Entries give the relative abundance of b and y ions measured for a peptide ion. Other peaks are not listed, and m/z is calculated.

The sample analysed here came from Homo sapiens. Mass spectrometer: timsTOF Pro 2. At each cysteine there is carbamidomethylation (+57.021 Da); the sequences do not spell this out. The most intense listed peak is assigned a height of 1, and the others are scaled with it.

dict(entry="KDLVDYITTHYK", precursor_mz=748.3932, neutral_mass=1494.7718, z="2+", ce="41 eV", mass=[244.129,310.176,357.213,447.235,456.282,548.283,571.309,649.330,734.372,762.414,847.456,925.478,948.504,1040.505,1049.551,1139.573,1252.657,1367.684], ab=[0.43,0.45,0.28,0.27,0.61,1.00,0.23,0.37,0.22,0.36,0.43,0.46,0.30,0.09,0.24,0.66,0.28,0.32], label=["b2","y2","b3","y3","b4","y4","b5","y5","b6","y6","b7","y7","b8","y8","b9","y9","y10","y11"])

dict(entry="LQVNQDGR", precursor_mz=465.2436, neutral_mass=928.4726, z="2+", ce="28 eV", mass=[232.140,341.218,475.226,583.320,589.269,688.337,755.368,816.396], ab=[0.69,0.68,0.36,0.62,0.51,1.00,0.33,0.38], label=["y2","b3","y4","b5","y5","y6","b7","y7"])

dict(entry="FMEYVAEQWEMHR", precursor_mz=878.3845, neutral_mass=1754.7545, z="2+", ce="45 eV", mass=[279.116,312.178,408.159,443.218,571.222,572.261,670.291,741.328,758.340,870.370,886.399,998.429,1015.441,1086.479,1185.547,1348.610,1477.653], ab=[0.62,0.59,0.66,0.68,0.57,0.56,0.70,0.31,1.00,0.43,0.38,0.41,0.54,0.60,0.42,0.33,0.42], label=["b2","y2","b3","y3","b4","y4","b5","b6","y5","b7","y6","b8","y7","y8","y9","y10","y11"])

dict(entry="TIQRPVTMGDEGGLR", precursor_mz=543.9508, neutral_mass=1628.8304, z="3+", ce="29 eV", mass=[343.198,402.246,499.299,531.289,643.314,644.327,646.315,695.420,703.337,708.357,764.899,796.468,834.377,935.425,1131.546], ab=[0.25,0.39,0.29,0.37,0.27,0.58,0.33,0.41,0.38,1.00,0.48,0.27,0.37,0.17,0.23], label=["b3","y4","b4","y5","b12++","y12++","y6","b6","y7","y13++","y14++","b7","y8","y9","y11"])

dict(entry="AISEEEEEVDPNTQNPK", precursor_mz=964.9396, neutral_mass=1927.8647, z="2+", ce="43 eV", mass=[185.128,358.208,486.267,530.246,659.288,701.358,788.331,798.410,913.437,917.373,1012.506,1016.442,1131.469,1141.548,1270.591,1399.634,1528.676], ab=[0.03,0.21,0.06,0.28,0.32,0.16,0.22,1.00,0.34,0.29,0.34,0.23,0.03,0.28,0.15,0.26,0.18], label=["b2","y3","y4","b5","b6","y6","b7","y7","y8","b8","y9","b9","b10","y10","y11","y12","y13"])

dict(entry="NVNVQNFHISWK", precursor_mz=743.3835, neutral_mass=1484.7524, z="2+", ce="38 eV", mass=[214.119,328.162,333.192,420.224,427.230,533.308,555.289,669.331,670.367,816.400,817.436,931.478,953.459,1059.537,1066.543,1153.575,1158.605,1272.648,1339.654], ab=[0.12,0.39,0.19,1.00,0.16,0.43,0.13,0.05,0.46,0.02,0.23,0.48,0.40,0.71,0.09,0.12,0.27,0.28,0.08], label=["b2","b3","y2","y3","b4","y4","b5","b6","y5","b7","y6","y7","b8","y8","b9","b10","y9","y10","b11"])

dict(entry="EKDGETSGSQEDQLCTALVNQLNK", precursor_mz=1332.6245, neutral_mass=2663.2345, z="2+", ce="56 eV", mass=[374.240,502.298,559.236,616.341,899.531,1263.497], ab=[1.00,0.66,0.87,0.80,0.36,0.54], label=["y3","y4","b5","y5","y8","b12"])

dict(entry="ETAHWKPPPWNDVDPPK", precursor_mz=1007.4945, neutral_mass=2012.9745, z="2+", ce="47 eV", mass=[341.218,439.194,625.273,753.368,784.384,850.421,1164.568,1261.621], ab=[0.79,0.58,0.80,1.00,0.31,0.50,0.51,0.39], label=["y3","b4","b5","b6","y7","b7","y10","y11"])

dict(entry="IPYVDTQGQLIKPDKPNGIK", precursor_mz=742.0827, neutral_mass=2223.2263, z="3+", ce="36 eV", mass=[473.276,528.314,704.420,818.973,868.489,926.020,983.026,996.584,1007.552,1056.078], ab=[0.39,0.37,0.04,0.50,0.44,1.00,0.67,0.39,0.55,0.40], label=["b4","y5","y13++","y15++","y8","y17++","b18++","y9","y18++","y19++"])

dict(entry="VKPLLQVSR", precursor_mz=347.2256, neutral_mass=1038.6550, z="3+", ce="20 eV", mass=[262.151,361.219,406.753,438.307,470.801,489.278,551.392,602.362,679.450,715.446], ab=[0.74,1.00,0.88,0.83,0.81,0.68,0.51,0.58,0.39,0.40], label=["y2","y3","y7++","b4","y8++","y4","b5","y5","b6","y6"])

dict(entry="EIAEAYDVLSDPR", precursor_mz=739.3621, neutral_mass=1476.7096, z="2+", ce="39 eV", mass=[243.134,272.172,314.171,443.214,474.231,514.251,587.315,686.383,792.341,801.410,891.409,964.473,1035.510,1164.553,1235.590], ab=[0.24,1.00,0.29,0.21,0.14,0.18,0.66,0.21,0.13,0.62,0.18,0.41,0.55,0.10,0.14], label=["b2","y2","b3","b4","y4","b5","y5","y6","b7","y7","b8","y8","y9","y10","y11"])

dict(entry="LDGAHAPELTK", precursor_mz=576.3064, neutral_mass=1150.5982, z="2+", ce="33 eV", mass=[229.118,248.160,286.140,357.177,361.245,490.287,494.236,565.273,587.340,658.377,662.326,791.368,795.436,866.473,904.452,923.495,1005.500,1038.521], ab=[0.23,0.12,0.13,0.20,0.25,0.13,0.38,0.47,1.00,0.48,0.11,0.44,0.32,0.04,0.33,0.22,0.09,0.14], label=["b2","y2","b3","b4","y3","y4","b5","b6","y5","y6","b7","b8","y7","y8","b9","y9","b10","y10"])